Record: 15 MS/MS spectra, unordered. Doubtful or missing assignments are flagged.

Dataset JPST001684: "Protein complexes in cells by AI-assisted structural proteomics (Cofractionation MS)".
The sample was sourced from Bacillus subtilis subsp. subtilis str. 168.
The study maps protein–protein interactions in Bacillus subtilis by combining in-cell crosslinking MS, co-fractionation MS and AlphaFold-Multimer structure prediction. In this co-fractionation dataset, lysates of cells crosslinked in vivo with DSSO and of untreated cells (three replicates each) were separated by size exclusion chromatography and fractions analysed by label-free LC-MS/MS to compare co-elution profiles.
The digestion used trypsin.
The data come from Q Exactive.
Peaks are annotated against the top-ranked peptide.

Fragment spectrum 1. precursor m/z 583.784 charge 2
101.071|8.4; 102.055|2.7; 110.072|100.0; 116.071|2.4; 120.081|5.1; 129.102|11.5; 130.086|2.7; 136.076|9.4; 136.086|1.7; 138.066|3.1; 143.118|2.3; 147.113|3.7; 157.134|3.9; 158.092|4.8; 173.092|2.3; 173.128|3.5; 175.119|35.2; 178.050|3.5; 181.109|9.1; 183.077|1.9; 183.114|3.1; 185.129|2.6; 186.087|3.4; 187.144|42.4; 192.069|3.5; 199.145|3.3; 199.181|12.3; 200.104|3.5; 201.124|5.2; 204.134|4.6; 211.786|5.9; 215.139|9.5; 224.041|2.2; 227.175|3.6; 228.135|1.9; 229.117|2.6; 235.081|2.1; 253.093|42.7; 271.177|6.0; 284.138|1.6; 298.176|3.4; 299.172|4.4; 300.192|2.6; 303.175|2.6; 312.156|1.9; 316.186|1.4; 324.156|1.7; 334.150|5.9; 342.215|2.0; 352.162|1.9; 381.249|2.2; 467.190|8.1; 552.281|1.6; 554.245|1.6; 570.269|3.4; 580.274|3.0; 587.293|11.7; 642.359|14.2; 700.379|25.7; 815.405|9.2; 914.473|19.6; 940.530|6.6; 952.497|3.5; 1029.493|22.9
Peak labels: [(175.12, "y1"), (587.29, "y4"), (700.38, "y5"), (815.41, "y6"), (914.47, "y7"), (1029.49, "y8"), (253.09, "b2"), (352.16, "b3"), (467.19, "b4"), (580.27, "b5"), (158.09, "y1-NH3"), (570.27, "y4-NH3"), (235.08, "b2-H2O"), (334.15, "b3-H2O"), (552.28, "a5"), (201.12, "int(DL-CO)"), (229.12, "int(DL)"), (284.14, "int(PW)"), (102.06, "immonium E"), (110.07, "immonium H")]
Rank 1: HDVDLPWER (firm, 99%)
Source protein: S-adenosylmethionine synthase (metK, P54419)

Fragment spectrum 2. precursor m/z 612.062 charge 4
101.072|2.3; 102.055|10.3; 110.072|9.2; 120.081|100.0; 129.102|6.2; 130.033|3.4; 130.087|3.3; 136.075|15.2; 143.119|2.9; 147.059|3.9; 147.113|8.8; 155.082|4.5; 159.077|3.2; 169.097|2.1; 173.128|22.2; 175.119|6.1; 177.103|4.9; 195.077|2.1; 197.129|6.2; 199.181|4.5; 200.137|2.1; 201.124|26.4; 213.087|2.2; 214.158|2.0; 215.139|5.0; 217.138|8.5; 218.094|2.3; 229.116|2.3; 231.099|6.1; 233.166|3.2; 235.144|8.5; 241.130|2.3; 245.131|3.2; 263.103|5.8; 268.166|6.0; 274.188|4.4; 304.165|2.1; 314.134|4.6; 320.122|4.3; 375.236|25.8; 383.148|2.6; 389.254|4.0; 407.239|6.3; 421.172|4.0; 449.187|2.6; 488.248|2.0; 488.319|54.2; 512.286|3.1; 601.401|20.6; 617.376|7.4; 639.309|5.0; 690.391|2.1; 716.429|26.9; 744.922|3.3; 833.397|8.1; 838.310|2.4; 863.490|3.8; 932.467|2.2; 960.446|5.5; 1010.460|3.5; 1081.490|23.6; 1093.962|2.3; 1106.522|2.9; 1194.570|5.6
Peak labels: [(274.19, "y2"), (375.24, "y3"), (488.32, "y4"), (601.40, "y5"), (716.43, "y6"), (863.49, "y7"), (383.15, "b3"), (449.19, "b7^2+"), (1010.46, "b8"), (1081.49, "b9"), (1194.57, "b10"), (639.31, "b11-H2O^2+"), (147.06, "a1"), (218.09, "a2"), (159.08, "int(TG)"), (197.13, "int(TI-H2O)"), (213.09, "int(TE-H2O)"), (215.14, "int(TI)"), (231.10, "int(TE)"), (263.10, "int(FD)"), (320.12, "int(GFD)"), (421.17, "int(TGFD)"), (102.06, "immonium E"), (110.07, "immonium H"), (120.08, "immonium F")]
Rank 1: C[+71.0371]AHFEHTIAITETGFDILTRV (good, 90%)
Source protein: Methionine aminopeptidase 1 (map, P19994)

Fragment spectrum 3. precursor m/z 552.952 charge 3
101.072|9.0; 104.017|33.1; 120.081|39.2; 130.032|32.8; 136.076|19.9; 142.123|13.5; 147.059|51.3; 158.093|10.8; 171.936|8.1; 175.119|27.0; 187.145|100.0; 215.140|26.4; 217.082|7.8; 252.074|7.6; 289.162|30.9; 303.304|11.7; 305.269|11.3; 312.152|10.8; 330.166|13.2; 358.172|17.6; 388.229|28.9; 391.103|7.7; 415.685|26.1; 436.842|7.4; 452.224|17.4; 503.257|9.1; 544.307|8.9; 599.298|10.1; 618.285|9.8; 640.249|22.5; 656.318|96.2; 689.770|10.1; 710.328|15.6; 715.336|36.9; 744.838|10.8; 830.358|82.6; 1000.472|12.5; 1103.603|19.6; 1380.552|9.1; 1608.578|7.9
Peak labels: [(175.12, "y1"), (452.22, "y3"), (599.30, "y4"), (656.32, "y5"), (830.36, "y6"), (415.69, "y6^2+"), (1000.47, "y8"), (215.14, "b2"), (544.31, "b5"), (158.09, "y1-NH3"), (187.15, "a2"), (217.08, "int(DT)"), (330.17, "int(TLD)"), (120.08, "immonium F"), (136.08, "immonium Y")]
Rank 1: LTLDTIGLC[+71.0371]GFNYR (good, 90%)

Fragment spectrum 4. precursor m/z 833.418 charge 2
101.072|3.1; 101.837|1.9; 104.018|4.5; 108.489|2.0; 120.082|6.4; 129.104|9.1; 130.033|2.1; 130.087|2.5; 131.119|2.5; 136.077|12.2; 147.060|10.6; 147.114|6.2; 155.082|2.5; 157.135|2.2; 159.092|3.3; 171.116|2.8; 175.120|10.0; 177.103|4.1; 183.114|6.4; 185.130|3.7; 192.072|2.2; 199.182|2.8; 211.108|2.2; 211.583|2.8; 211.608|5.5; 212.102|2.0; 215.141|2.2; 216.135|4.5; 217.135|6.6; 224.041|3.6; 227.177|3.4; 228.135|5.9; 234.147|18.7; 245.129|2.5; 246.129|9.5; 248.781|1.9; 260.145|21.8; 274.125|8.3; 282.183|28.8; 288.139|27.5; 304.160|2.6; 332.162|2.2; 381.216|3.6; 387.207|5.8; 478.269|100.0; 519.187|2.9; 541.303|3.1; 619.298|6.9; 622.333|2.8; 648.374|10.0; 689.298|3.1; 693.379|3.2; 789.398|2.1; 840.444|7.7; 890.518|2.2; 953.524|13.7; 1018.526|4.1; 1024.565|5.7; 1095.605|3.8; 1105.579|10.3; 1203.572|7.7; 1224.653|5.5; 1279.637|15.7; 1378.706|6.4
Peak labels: [(147.11, "y1"), (234.15, "y2"), (381.22, "y3"), (478.27, "y4"), (648.37, "y6"), (1105.58, "y10"), (1279.64, "y11"), (1378.71, "y12"), (288.14, "b2"), (387.21, "b3"), (129.10, "y1-H2O"), (130.09, "y1-NH3"), (216.14, "y2-H2O"), (260.15, "a2"), (171.12, "int(LG)"), (217.14, "int(PF-CO)"), (245.13, "int(PF)"), (246.13, "int(C[+71.0371]V-CO)"), (274.13, "int(C[+71.0371]V)"), (332.16, "int(PFS)"), (519.19, "int(C[+71.0371]SQE)"), (101.07, "immonium Q"), (120.08, "immonium F")]
Rank 1: IC[+71.0371]VC[+71.0371]SQELGIPFSK (good, 90%)
Source protein: Putative acetyl-CoA C-acetyltransferase YhfS (yhfS, O07618)

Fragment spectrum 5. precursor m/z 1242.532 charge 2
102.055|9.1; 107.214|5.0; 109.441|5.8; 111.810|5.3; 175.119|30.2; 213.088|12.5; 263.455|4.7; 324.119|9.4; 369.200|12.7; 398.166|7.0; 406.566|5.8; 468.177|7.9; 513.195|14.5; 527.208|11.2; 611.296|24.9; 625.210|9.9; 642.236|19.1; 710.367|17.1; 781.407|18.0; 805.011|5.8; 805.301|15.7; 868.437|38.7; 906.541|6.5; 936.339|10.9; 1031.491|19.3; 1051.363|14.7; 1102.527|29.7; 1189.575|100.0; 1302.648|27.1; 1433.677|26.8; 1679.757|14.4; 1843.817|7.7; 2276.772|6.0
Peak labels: [(175.12, "y1"), (369.20, "y3"), (611.30, "y5"), (710.37, "y6"), (781.41, "y7"), (868.44, "y8"), (1031.49, "y9"), (1102.53, "y10"), (1189.58, "y11"), (1302.65, "y12"), (1433.68, "y13"), (1679.76, "y15"), (213.09, "b2"), (513.20, "b5"), (642.24, "b6"), (805.30, "b7"), (936.34, "b8"), (1051.36, "b9"), (324.12, "b3-H2O"), (625.21, "b6-NH3"), (398.17, "int(PEGN)"), (527.21, "int(PEGNE)"), (102.06, "immonium E")]
Rank 1: DPEGNEYMDMLSAYSAVNQGHR (firm, 99%)
Source protein: Ornithine aminotransferase (rocD, P38021)

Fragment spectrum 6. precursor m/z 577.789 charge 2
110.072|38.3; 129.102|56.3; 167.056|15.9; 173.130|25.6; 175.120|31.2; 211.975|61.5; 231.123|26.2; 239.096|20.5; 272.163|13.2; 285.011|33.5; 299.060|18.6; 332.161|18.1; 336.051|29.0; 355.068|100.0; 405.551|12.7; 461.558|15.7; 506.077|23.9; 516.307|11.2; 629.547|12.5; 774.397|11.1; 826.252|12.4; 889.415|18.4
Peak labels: [(175.12, "y1"), (774.40, "y6"), (889.42, "y7"), (110.07, "immonium H")]
Rank 1: KHDQGLWDR (good, 90%)
Source protein: Uncharacterized protein YwhD (ywhD, P70996)

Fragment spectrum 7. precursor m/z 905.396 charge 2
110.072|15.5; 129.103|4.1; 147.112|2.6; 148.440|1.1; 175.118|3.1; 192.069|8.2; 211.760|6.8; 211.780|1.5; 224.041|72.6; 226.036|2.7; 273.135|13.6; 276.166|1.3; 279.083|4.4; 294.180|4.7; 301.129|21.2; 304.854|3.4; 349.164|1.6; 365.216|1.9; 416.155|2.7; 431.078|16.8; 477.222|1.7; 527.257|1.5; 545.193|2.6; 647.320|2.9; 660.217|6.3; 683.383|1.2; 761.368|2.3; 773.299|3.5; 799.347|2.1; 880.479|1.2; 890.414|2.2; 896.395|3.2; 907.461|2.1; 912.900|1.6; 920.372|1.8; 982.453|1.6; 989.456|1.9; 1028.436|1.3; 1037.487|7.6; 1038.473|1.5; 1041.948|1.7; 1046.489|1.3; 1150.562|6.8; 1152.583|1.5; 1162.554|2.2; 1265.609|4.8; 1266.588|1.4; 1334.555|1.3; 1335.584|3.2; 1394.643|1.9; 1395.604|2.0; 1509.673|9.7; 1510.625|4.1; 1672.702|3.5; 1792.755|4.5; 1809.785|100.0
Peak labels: [(175.12, "y1"), (349.16, "y2"), (477.22, "y3"), (647.32, "y5"), (761.37, "y6"), (890.41, "y7"), (1037.49, "y8"), (1150.56, "y9"), (1265.61, "y10"), (1394.64, "y11"), (1509.67, "y12"), (1672.70, "y13"), (301.13, "b2"), (416.16, "b3"), (545.19, "b4"), (660.22, "b5"), (773.30, "b6"), (920.37, "b7"), (273.14, "a2"), (896.40, "parent-H2O^2+"), (1809.79, "parent"), (110.07, "immonium H")]
Rank 1: HYDEDIFENGIQC[+71.0371]R (good, 90%)
Source protein: Uncharacterized N-acetyltransferase YvbK (yvbK, O32248)

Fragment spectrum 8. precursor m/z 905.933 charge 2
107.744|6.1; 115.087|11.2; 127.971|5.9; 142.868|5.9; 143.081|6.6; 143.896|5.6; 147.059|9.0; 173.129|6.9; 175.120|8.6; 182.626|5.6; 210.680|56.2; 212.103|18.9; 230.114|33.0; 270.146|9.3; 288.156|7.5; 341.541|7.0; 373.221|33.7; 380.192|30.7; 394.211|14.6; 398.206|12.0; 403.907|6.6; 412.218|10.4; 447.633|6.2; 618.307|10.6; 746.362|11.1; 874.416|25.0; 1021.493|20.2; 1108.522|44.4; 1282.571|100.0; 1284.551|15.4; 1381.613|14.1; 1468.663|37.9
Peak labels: [(175.12, "y1"), (373.22, "y3"), (618.31, "y6"), (746.36, "y7"), (874.42, "y9"), (1021.49, "y10"), (1108.52, "y11"), (1282.57, "y12"), (1468.66, "y14"), (143.08, "b2"), (230.11, "b3"), (212.10, "b3-H2O"), (412.22, "b5-H2O"), (115.09, "a2"), (270.15, "int(SLS-H2O)"), (288.16, "int(SLS)")]
Rank 1: AASLSVC[+71.0371]SFGAQGGMPTR (good, 90%)
Source protein: Ribokinase (rbsK, P36945)

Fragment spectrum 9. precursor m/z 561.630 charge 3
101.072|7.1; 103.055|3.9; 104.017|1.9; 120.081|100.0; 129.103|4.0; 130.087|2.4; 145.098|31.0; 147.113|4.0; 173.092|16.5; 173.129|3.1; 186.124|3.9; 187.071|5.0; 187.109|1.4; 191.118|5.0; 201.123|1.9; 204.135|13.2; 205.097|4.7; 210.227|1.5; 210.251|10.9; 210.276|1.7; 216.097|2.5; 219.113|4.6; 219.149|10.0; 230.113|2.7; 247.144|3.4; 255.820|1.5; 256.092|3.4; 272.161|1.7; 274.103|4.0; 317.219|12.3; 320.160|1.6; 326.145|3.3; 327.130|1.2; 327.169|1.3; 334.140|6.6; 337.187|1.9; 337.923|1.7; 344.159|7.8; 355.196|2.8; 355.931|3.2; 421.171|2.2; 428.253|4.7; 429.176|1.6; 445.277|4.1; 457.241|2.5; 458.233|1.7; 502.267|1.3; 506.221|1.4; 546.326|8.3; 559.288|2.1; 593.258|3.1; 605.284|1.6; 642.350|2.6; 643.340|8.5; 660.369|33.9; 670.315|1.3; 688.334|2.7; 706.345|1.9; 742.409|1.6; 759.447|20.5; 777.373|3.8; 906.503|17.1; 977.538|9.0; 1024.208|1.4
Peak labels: [(147.11, "y1"), (204.14, "y2"), (317.22, "y3"), (445.28, "y4"), (546.33, "y5"), (660.37, "y6"), (759.45, "y7"), (906.50, "y8"), (977.54, "y9"), (173.09, "b2"), (320.16, "b3"), (506.22, "b5"), (593.26, "b6"), (706.35, "b7"), (777.37, "b8"), (129.10, "y1-H2O"), (130.09, "y1-NH3"), (186.12, "y2-H2O"), (187.11, "y2-NH3"), (428.25, "y4-NH3"), (642.35, "y6-H2O"), (643.34, "y6-NH3"), (742.41, "y7-NH3"), (688.33, "b7-H2O"), (145.10, "a2"), (173.13, "int(SL-CO)"), (187.07, "int(GE)"), (191.12, "int(AF-CO)"), (201.12, "int(SL)"), (205.10, "int(FG)"), (216.10, "int(NT)"), (219.11, "int(AF)"), (219.15, "int(FV-CO)"), (230.11, "int(TQ)"), (247.14, "int(FV)"), (256.09, "int(GES-H2O)"), (272.16, "int(SLA)"), (274.10, "int(GES)"), (326.15, "int(NTQ-H2O)"), (334.14, "int(FGE)"), (344.16, "int(NTQ)"), (421.17, "int(FGES)"), (457.24, "int(NTQL)"), (101.07, "immonium Q"), (120.08, "immonium F")]
Rank 1: TAFGESLAFVNTQLGK (firm, 99%)
Source protein: 1-pyrroline-5-carboxylate dehydrogenase (rocA, P39634)

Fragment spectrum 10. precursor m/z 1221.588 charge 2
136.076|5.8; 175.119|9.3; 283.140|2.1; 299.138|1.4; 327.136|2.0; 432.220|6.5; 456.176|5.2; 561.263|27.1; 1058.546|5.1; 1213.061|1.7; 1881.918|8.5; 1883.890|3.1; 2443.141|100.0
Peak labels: [(175.12, "y1"), (432.22, "y4"), (561.26, "y5"), (1058.55, "y9"), (327.14, "b2"), (456.18, "b3"), (1881.92, "b15"), (299.14, "a2"), (1213.06, "parent-NH3^2+"), (136.08, "immonium Y")]
Rank 1: YYELIESEELDRILDEGAER (good, 90%)
Source protein: Tryptophan--tRNA ligase (trpS, P21656)

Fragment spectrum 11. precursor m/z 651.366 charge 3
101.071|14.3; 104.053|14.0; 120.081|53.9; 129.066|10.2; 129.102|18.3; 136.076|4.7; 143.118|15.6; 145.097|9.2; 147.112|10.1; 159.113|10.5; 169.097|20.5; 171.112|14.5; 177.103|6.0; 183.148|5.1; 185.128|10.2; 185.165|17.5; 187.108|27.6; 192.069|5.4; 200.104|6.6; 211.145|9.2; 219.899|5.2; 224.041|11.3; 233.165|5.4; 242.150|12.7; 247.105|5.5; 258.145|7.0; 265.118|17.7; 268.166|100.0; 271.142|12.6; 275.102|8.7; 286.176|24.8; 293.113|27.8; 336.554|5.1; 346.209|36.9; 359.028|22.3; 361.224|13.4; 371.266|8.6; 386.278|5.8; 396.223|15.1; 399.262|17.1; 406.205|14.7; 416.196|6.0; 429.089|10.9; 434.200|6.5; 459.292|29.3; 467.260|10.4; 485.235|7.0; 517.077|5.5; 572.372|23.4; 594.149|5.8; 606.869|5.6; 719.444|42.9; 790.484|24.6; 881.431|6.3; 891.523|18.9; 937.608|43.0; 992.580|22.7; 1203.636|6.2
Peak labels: [(147.11, "y1"), (346.21, "y3"), (459.29, "y4"), (572.37, "y5"), (719.44, "y6"), (790.48, "y7"), (891.52, "y8"), (992.58, "y9"), (187.11, "b2"), (286.18, "b3"), (399.26, "b4"), (129.10, "y1-H2O"), (258.15, "y2-NH3"), (169.10, "b2-H2O"), (268.17, "b3-H2O"), (159.11, "a2"), (371.27, "a4"), (129.07, "int(GA)"), (143.12, "int(IG-CO)"), (171.11, "int(IG)"), (185.13, "int(IA)"), (200.10, "int(AQ)"), (242.15, "int(IGA)"), (101.07, "immonium Q"), (120.08, "immonium F")]
Rank 1: VSVIGAGFTGATTAFLIAQK (firm, 99%)
Source protein: Malate dehydrogenase (mdh, P49814)

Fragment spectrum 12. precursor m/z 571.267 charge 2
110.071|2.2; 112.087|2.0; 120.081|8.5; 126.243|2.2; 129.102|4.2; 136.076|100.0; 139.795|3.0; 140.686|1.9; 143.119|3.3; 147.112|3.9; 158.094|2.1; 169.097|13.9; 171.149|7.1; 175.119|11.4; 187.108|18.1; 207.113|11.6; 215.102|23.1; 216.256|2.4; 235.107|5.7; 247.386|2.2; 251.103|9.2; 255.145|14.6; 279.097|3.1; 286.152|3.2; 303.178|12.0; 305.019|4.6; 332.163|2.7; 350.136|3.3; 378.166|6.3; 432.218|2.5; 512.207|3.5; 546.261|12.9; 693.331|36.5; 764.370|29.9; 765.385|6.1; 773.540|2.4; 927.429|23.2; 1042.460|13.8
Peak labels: [(175.12, "y1"), (303.18, "y2"), (432.22, "y3"), (546.26, "y4"), (693.33, "y5"), (764.37, "y6"), (927.43, "y7"), (1042.46, "y8"), (215.10, "b2"), (378.17, "b3"), (158.09, "y1-NH3"), (286.15, "y2-NH3"), (187.11, "a2"), (207.11, "int(YA-CO)"), (235.11, "int(YA)"), (251.10, "int(DY-CO)"), (279.10, "int(DY)"), (350.14, "int(DYA)"), (112.09, "immonium R-NH3"), (120.08, "immonium F"), (136.08, "immonium Y")]
Rank 1: VDYAFNEQR (firm, 99%)
Source protein: Protein-arginine kinase (mcsB, P37570)

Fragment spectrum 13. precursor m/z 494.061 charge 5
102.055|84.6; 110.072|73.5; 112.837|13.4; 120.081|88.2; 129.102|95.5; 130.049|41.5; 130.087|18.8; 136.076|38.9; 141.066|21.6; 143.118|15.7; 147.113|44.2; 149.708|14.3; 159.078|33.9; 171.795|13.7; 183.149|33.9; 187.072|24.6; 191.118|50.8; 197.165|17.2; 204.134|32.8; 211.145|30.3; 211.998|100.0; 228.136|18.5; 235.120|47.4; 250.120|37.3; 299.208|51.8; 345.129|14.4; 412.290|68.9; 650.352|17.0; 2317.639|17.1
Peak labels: [(147.11, "y1"), (204.13, "y2"), (650.35, "y6"), (299.21, "b3"), (412.29, "b4"), (129.10, "y1-H2O"), (130.09, "y1-NH3"), (102.06, "immonium E"), (110.07, "immonium H"), (120.08, "immonium F"), (136.08, "immonium Y")]
Rank 1: KGLIEGENYPHLSQHIGEFLGK (tentative, 60%)

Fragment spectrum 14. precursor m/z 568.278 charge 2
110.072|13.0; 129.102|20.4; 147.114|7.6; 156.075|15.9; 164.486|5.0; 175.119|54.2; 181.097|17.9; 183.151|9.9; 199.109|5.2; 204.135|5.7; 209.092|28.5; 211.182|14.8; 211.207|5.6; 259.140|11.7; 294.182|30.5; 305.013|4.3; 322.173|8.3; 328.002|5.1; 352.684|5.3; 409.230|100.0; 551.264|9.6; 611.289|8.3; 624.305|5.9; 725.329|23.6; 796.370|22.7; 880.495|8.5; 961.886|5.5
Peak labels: [(175.12, "y1"), (409.23, "y3"), (611.29, "y5"), (725.33, "y6"), (796.37, "y7"), (209.09, "b2-H2O"), (322.17, "b3-H2O"), (199.11, "a2"), (110.07, "immonium H")]
Rank 1: EPIANSDPHR (firm, 99%)
Source protein: Sucrose-6-phosphate hydrolase (sacA, P07819)

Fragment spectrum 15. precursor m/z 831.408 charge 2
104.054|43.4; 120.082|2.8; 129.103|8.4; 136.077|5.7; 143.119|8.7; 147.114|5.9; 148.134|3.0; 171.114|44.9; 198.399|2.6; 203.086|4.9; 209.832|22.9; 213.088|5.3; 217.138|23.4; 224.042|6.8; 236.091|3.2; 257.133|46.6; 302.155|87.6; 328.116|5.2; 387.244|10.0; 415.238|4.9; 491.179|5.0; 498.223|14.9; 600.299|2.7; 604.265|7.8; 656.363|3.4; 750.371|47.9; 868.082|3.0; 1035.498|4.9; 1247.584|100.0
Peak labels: [(147.11, "y1"), (750.37, "y6"), (1035.50, "y9"), (1247.58, "y11"), (171.11, "b2"), (302.16, "b3"), (415.24, "b4"), (129.10, "y1-H2O"), (143.12, "a2"), (387.24, "a4"), (203.09, "int(AM)"), (213.09, "int(PD)"), (328.12, "int(DPD)"), (491.18, "int(PDDY)"), (498.22, "int(PDGLD)"), (604.27, "int(PDDYI)"), (104.05, "immonium M"), (136.08, "immonium Y")]
Rank 1: VAMIPDGLDPDDYIK (good, 90%)
Source protein: DNA primase (dnaG, P05096)